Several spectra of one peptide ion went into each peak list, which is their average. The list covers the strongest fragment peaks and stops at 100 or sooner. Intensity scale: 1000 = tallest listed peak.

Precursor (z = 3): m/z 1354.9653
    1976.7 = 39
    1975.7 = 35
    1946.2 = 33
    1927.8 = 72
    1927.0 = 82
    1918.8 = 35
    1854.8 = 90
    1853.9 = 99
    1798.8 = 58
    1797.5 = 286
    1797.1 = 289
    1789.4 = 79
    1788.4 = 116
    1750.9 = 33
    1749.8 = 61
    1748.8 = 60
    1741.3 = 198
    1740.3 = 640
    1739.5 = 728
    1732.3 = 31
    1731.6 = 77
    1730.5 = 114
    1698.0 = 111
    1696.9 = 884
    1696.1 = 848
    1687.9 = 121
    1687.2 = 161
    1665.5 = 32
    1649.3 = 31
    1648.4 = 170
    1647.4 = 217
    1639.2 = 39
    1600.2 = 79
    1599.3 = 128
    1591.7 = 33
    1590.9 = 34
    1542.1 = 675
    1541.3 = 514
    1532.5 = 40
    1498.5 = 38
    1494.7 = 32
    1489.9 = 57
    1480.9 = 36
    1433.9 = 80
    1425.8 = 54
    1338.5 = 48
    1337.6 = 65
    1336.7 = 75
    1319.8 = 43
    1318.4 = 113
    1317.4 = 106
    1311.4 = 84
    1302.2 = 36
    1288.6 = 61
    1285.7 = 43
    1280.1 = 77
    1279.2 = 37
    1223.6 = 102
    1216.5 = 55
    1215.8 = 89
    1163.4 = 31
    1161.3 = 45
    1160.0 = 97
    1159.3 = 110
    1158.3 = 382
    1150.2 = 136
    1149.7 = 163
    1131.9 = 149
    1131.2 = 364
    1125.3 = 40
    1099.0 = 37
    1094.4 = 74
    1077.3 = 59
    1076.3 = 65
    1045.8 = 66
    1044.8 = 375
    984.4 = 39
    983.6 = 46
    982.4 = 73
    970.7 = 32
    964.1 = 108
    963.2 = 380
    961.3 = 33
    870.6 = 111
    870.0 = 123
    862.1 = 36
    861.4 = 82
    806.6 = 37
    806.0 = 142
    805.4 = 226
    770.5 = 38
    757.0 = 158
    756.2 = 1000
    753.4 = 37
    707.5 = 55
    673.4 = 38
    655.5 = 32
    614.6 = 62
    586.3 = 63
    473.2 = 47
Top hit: LPFLDSPPDSQC(+57.02)FEDQVYWEVPGEQEAETQRPLR
Certainty: 99%
Monoisotopic mass: 4061.8742 Da | Share of listed intensity explained: 44% | Protein match: Ammonium transporter Rh type B (Rhbg, Q68FT6) | Position in protein: 414-447
Identified fragments: y8 at 970.7; y12(2+) at 707.5; y13(2+) +P at 756.2; y15(2+) +EV at 870.0; y16(2+) +W at 963.2; y17(2+) +Y at 1044.8; y19(2+) +QV at 1158.3; y20(2+) +D at 1215.8; y21(2+) +E at 1280.1; y23(2+) +C(+57.02)F at 1433.9; y25(2+) +SQ at 1541.3; y28(2+) +PPD at 1696.1; y28(3+) at 1131.2; y29(2+) +S at 1739.5; y29(3+) at 1160.0; y30(2+) +D at 1797.1; y32(2+) +FL at 1927.0; y33(3+) +P at 1317.4; b5 at 586.3; b6 +S at 673.4; b9 +PPD at 982.4; b15 at 1748.8; y27(2+) or b28(2+) at 1647.4; b9 M+1 at 983.6; b15 M+1 at 1749.8

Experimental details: The sample under study is from Rattus norvegicus. Peptides were fragmented with CID. Low-resolution MS/MS; allow 0.5 m/z on fragment masses.